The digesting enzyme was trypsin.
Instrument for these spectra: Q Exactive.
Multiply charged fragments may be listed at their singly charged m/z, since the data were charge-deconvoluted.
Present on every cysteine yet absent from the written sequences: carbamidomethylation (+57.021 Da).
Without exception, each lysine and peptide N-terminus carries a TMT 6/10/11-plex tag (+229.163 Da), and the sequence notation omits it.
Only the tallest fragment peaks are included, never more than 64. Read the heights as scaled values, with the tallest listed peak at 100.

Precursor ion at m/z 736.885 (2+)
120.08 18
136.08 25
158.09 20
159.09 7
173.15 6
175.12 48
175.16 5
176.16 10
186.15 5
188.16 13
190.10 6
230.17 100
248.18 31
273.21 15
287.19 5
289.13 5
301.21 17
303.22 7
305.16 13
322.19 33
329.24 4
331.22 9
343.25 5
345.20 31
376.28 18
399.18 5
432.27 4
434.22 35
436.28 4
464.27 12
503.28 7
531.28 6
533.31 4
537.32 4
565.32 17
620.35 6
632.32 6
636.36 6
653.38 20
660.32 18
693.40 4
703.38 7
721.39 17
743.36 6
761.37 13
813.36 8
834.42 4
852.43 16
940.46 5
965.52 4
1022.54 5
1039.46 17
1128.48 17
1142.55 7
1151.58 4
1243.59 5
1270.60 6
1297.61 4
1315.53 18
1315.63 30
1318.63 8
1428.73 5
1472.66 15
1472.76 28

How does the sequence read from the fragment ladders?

For the precursor at m/z 736.885 in charge state 2+, the neutral mass is 1471.755 Da.

From a start of water plus a proton (19.018), the y ions read from the C-terminal end:
y1 175.12: +156.10 = R
y2 322.19: +147.07 = F
y 940.46: +618.27 = a stretch of undetermined residues
y 1142.55: +202.09 = tentatively A + M, or T + T, order unknown
Step from the final y ion to the whole peptide (MH+): 330.21 = T with the terminal +229.16

Stepping through the b ions from the N-terminus, beginning from a proton (1.007):
b1 331.22: +330.21 = T with the terminal +229.16
b2 432.27: +101.05 = T
b3 533.31: +101.04 = T
b4 620.35: +87.04 = S
b5 721.39: +101.04 = T
b6 852.43: +131.04 = M
b7 965.52: +113.09 = L/I
b8 1022.54: +57.02 = G
b9 1151.58: +129.04 = E
Between the last b ion and the whole peptide (MH+ - H2O): 303.17 = tentatively F + R, order unknown

Assigned peptide TTTSTMLGEFR, theoretical mass 1471.754 Da. The ladders do not distinguish L from I.

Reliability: 0.99
Assignments: cleaved tag = 230.17, y1 = 175.12, y2 = 322.19, precursor = 1472.76, y1-NH3 = 158.09, imm. F = 120.08, b5 = 721.39, b6 = 852.43, y2-NH3 = 305.16, b1 = 331.22, y10 = 1142.55, b5-H2O = 703.38, a1 = 303.22, b4 = 620.35, b8 = 1022.54, y8 = 940.46, b9 = 1151.58, b2 = 432.27, b7 = 965.52, b3 = 533.31, a5 = 693.40, b6-H2O = 834.42